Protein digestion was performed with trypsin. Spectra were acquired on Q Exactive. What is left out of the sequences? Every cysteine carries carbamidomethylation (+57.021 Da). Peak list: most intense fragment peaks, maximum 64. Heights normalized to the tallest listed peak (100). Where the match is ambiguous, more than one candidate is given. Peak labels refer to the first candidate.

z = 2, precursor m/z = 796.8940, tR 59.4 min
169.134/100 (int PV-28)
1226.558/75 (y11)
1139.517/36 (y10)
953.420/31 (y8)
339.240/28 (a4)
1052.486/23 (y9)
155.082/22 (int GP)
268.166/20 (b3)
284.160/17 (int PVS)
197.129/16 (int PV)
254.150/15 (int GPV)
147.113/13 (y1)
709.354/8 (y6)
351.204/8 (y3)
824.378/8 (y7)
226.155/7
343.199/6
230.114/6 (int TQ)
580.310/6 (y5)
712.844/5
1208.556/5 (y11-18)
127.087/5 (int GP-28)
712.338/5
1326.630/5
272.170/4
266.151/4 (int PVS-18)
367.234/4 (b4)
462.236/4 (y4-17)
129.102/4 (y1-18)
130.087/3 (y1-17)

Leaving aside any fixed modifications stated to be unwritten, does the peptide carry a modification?
No reportable modification.

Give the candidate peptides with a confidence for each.
LGPVSSVEDETQGFK
Estimated probability: 99%